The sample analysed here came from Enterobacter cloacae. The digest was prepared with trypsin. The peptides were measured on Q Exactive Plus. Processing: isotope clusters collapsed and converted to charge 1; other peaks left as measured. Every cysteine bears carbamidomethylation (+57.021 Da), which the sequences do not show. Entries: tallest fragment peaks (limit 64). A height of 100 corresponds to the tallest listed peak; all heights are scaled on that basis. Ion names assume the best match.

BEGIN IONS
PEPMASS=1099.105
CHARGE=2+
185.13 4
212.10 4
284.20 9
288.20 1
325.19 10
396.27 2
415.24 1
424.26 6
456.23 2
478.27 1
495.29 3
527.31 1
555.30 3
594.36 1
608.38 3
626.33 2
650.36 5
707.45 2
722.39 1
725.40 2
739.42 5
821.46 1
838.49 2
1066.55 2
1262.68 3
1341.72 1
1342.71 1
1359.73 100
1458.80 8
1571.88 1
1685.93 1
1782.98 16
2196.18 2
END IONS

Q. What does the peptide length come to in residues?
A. It contains 21 residues.

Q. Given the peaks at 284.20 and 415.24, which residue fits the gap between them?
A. Taking the difference yields 131.04, in agreement with methionine (M), residue mass 131.04.

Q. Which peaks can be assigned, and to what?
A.
  650.36 y_6
  1066.55 y_10
  1262.68 y_12
  1359.73 y_13
  1458.80 y_14
  1571.88 y_15
  1685.93 y_16
  1782.98 y_17
  185.13 b_2
  284.20 b_3
  415.24 b_4
  626.33 b_6
  739.42 b_7
  838.49 b_8
  1341.72 y_13-H2O
  1342.71 y_13-NH3
  722.39 b_7-NH3
  821.46 b_8-NH3
  212.10 internal PN
  325.19 internal PNL
  424.26 internal PNLV
  456.23 internal MPNL

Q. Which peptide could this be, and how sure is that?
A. {"AIVMPNLVPPVTTVDAAVAYR": "high, 98%"}

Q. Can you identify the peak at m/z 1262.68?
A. At m/z 1262.68: y_12, corresponding to the last 12 residues (PVTTVDAAVAYR), charge 1+.

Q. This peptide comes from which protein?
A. Dihydroorotase (pyrC, A0A7H8UI28), residues 40 to 60.

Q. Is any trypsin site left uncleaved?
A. No, none.